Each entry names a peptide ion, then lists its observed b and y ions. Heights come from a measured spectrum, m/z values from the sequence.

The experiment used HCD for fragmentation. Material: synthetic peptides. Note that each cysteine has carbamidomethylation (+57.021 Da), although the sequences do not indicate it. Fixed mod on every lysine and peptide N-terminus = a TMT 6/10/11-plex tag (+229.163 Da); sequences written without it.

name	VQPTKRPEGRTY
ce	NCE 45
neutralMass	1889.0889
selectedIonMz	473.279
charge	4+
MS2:
182.081 / 340 y1+
283.129 / 140 y2+
329.239 / 1000 b1+
361.677 / 50 y6++
390.257 / 80 b6+++
412.573 / 10 y8+++
439.728 / 20 y7++
446.256 / 20 y9+++
457.297 / 870 b2+
465.622 / 90 b8+++
478.607 / 50 y10+++
484.629 / 150 b9+++
496.251 / 330 y4+
506.831 / 130 b5++
521.293 / 40 y11+++
618.357 / 20 y8++
625.294 / 90 y5+
655.398 / 50 b4+
668.880 / 20 y9++
717.407 / 40 y10++
722.347 / 330 y6+
726.440 / 30 b9++
781.436 / 30 y11++

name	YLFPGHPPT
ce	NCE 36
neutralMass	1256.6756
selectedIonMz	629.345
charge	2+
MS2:
217.118 / 750 y2+
314.171 / 1000 y3+
393.234 / 250 b1+
472.763 / 60 b6++
506.318 / 550 b2+
521.290 / 20 b7++
605.304 / 10 y6+
653.386 / 860 b3+
750.439 / 40 b4+
807.460 / 700 b5+
944.519 / 150 b6+

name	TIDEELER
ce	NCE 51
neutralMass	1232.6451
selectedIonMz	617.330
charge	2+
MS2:
175.119 / 1000 y1+
304.162 / 90 y2+
331.218 / 410 b1+
417.246 / 160 y3+
444.302 / 160 b2+
546.288 / 80 y4+
559.329 / 840 b3+
675.331 / 130 y5+
688.371 / 270 b4+
817.414 / 80 b5+

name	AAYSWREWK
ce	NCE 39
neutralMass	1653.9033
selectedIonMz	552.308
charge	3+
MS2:
281.681 / 40 y2++
301.207 / 330 b1+
372.244 / 520 b2+
376.276 / 1000 y1+
424.253 / 70 y4++
482.764 / 390 b6++
517.293 / 120 y5++
535.308 / 630 b3+
547.285 / 210 b7++
560.809 / 100 y6++
562.355 / 920 y2+
622.340 / 870 b4+
640.325 / 100 b8++
642.340 / 140 y7++
677.859 / 280 y8++
691.398 / 650 y3+
808.419 / 100 b5+
1033.578 / 20 y5+

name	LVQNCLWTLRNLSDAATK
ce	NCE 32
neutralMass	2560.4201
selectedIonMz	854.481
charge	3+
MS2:
343.254 / 461 b1+
376.276 / 231 y1+
442.323 / 231 b2+
477.323 / 154 y2+
548.361 / 154 y3+
570.381 / 154 b3+
619.398 / 1000 y4+
684.424 / 77 b4+
709.912 / 77 y11++
734.425 / 77 y5+
757.429 / 77 b10++
821.457 / 231 y6+
844.455 / 154 b5+
957.539 / 154 b6+
972.022 / 769 b14++
1048.584 / 77 y8+
1060.560 / 154 y16++
1110.094 / 231 y17++

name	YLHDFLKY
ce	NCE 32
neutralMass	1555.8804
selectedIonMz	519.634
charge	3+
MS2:
182.081 / 10 y1+
322.192 / 260 b3++
379.705 / 1000 b4++
393.234 / 90 b1+
453.240 / 270 b5++
506.318 / 440 b2+
509.782 / 50 b6++
526.292 / 20 y6++
539.339 / 500 y2+
643.377 / 70 b3+
652.423 / 340 y3+
758.403 / 110 b4+
799.492 / 250 y4+
905.472 / 20 b5+
914.518 / 200 y5+

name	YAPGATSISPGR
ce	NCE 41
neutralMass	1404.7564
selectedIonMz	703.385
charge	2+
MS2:
175.119 / 360 y1+
232.140 / 10 y2+
329.193 / 300 y3+
393.234 / 1000 b1+
416.225 / 180 y4+
464.271 / 620 b2+
471.754 / 10 y10++
529.309 / 80 y5+
561.323 / 20 b3+
616.341 / 110 y6+
618.345 / 170 b4+
689.382 / 180 b5+
717.389 / 80 y7+
788.426 / 40 y8+
790.430 / 120 b6+
845.448 / 170 y9+
877.462 / 210 b7+
942.500 / 620 y10+
990.546 / 40 b8+
1013.537 / 280 y11+
1077.578 / 50 b9+

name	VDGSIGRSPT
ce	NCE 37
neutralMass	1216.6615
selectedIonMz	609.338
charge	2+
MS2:
120.066 / 50 y1+
217.118 / 660 y2+
304.150 / 130 y3+
329.239 / 260 b1+
444.266 / 840 b2+
457.766 / 1000 b7++
501.287 / 390 b3+
517.273 / 80 y5+
549.809 / 110 b9++
588.319 / 390 b4+
630.357 / 60 y6+
701.403 / 270 b5+
758.425 / 160 b6+
774.410 / 900 y8+
889.437 / 310 y9+

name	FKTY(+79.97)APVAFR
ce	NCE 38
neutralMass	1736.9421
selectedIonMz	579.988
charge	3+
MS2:
175.119 / 880 y1+
322.187 / 180 y2+
367.752 / 270 b2++
377.239 / 210 b1+
393.224 / 440 y3+
418.276 / 110 b3++
539.791 / 350 b4++
575.309 / 1000 b5++
589.346 / 270 y5+
623.836 / 100 b6++
660.383 / 240 y6+
673.370 / 670 b7++
681.363 / 160 y9++
708.888 / 420 b8++
782.422 / 390 b9++
903.412 / 80 y7+
1004.460 / 140 y8+

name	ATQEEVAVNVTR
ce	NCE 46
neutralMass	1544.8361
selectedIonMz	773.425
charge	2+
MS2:
175.119 / 730 y1+
276.167 / 150 y2+
301.207 / 500 b1+
375.235 / 90 y3+
402.255 / 280 b2+
489.278 / 100 y4+
530.314 / 360 b3+
588.346 / 70 y5+
659.356 / 620 b4+
758.452 / 150 y7+
788.399 / 1000 b5+
887.467 / 360 b6+
958.504 / 230 b7+
1016.537 / 40 y9+
1057.573 / 30 b8+
1144.596 / 20 y10+
1171.616 / 10 b9+
1245.643 / 30 y11+

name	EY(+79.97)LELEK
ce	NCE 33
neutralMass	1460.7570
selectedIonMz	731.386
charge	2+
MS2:
359.213 / 510 b1+
376.276 / 1000 y1+
505.318 / 490 y2+
602.242 / 280 b2+
618.402 / 550 y3+
715.327 / 250 b3+
747.445 / 310 y4+
844.369 / 590 b4+
860.529 / 190 y5+
957.453 / 360 b5+
1086.496 / 500 b6+
1103.559 / 260 y6+

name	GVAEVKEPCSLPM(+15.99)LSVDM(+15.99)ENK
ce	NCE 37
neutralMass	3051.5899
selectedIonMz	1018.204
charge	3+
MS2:
287.192 / 170 b1+
376.276 / 350 y1+
386.260 / 280 b2+
457.297 / 150 b3+
490.319 / 350 y2+
521.837 / 240 b6++
586.358 / 1000 b7++
619.361 / 160 y3+
634.884 / 110 b8++
685.408 / 240 b5+
714.900 / 390 b9++
758.416 / 900 b10++
766.397 / 130 y4+
814.958 / 780 b11++
863.484 / 80 b12++
881.424 / 90 y5+
937.002 / 60 b13++
980.492 / 50 y6+
993.544 / 30 b14++
1042.666 / 130 b6+
1067.524 / 80 y7+
1171.709 / 240 b7+
1180.608 / 40 y8+
1424.696 / 30 y10+
1515.824 / 50 b10+
1628.908 / 50 b11+

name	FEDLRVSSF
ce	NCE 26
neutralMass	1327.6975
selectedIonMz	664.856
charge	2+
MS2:
253.118 / 30 y2+
377.239 / 30 b1+
445.750 / 40 b5++
495.285 / 20 b6++
506.281 / 30 b2+
538.801 / 30 b7++
582.317 / 60 b8++
595.320 / 50 y5+
621.308 / 960 b3+
708.404 / 1000 y6+
823.431 / 30 y7+
952.473 / 30 y8+